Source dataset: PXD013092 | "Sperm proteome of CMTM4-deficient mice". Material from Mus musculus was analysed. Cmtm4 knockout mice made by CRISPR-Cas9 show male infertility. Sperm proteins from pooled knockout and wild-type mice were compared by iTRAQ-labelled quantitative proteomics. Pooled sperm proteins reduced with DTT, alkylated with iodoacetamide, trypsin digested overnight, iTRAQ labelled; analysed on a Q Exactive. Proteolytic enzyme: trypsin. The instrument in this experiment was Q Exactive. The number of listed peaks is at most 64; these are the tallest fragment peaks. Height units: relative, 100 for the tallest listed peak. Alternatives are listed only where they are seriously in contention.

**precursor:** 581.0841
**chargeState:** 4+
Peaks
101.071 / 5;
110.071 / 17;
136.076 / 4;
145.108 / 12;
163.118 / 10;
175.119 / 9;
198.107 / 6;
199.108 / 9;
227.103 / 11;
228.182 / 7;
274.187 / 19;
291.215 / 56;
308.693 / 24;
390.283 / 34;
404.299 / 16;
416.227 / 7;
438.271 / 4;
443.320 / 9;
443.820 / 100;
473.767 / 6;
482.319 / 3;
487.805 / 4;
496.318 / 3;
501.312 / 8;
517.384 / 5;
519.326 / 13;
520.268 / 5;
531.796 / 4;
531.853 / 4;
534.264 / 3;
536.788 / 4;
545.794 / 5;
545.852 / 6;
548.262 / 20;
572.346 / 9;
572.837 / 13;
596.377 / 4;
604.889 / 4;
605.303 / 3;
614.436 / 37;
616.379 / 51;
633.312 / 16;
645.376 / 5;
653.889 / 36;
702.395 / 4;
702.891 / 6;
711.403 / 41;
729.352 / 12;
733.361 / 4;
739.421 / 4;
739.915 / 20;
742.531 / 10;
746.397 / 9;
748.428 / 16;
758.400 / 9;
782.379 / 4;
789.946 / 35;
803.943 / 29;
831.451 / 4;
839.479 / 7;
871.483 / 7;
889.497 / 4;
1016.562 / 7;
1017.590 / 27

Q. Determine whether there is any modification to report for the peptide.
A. Affirmative: an iTRAQ 4-plex tag on the N-terminus and an iTRAQ 4-plex tag on K18.

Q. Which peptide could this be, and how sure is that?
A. [iTRAQ4plex]-RPLRPQVVTDDGQVPEVK[iTRAQ4plex] [99%]

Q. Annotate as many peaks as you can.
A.
101.071 Imm-Q
145.108 cleaved tag
199.108 internal PE-CO
227.103 internal PE
274.187 y1-NH3
291.215 y1
308.693 y4++
390.283 y2
438.271 b6-NH3++
487.805 b7-NH3++
496.318 b7++
501.312 y3-H2O
519.326 y3
545.852 b8++
596.377 b9++
616.379 y4
645.376 b10-NH3++
653.889 b10++
702.395 b11-H2O++
702.891 b11-NH3++
711.403 b11++
739.915 b12++
803.943 b13++

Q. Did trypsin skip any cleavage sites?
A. Missed cleavages: none.

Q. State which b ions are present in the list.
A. b7, b8, b9, b10, b11, b12 and b13.

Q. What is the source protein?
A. Adipocyte plasma membrane-associated protein (Apmap, Q9D7N9), residues 11 to 28.